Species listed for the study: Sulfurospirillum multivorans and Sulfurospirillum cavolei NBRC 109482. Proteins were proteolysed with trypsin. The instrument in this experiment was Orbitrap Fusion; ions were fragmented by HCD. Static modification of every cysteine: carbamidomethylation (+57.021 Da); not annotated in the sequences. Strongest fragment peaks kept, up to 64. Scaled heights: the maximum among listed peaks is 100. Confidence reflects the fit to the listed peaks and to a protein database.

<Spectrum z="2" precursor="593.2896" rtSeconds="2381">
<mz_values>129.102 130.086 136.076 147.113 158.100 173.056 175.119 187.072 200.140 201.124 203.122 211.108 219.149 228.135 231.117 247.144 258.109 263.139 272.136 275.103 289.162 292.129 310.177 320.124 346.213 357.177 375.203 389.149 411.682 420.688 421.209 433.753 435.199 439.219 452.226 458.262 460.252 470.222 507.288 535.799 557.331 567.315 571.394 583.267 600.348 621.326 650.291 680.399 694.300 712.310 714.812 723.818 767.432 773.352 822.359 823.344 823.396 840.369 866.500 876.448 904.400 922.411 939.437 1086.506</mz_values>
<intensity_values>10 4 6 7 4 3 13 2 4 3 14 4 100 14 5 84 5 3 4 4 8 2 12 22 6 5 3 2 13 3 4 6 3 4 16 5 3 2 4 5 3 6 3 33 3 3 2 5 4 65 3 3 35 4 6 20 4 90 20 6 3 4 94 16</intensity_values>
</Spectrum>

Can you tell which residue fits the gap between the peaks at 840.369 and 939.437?
The two peaks differ by 99.068; this matches valine (V), residue mass 99.068.

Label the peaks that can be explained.
immonium Y: 136.076
y1: 175.119
internal VQ-CO: 200.140
a2: 219.149
internal VQ: 228.135
b2: 247.144
internal QE: 258.109
y2-NH3: 272.136
y2: 289.162
b3: 346.213
internal VQE: 357.177
internal FVQ: 375.203
internal QEM: 389.149
y6-H2O 2+: 411.682
y6 2+: 420.688
y3-NH3: 435.199
y3: 452.226
y7 2+: 470.222
y4: 583.267
y5-H2O: 694.300
y5: 712.310
y6-H2O: 822.359
y6-NH3: 823.344
y6: 840.369
y7-NH3: 922.411
y7: 939.437
y8: 1086.506

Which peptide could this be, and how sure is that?
VFVQEMYNR (0.99)
Likely interfering peptide: DGFVSLKEYK (2+, m/z 593.31): y1 147.113, b2 173.056, y2 310.177, b3 320.124, y3 439.219, y4 567.315, y5 680.399, y6 767.432, y7 866.500, b8 876.448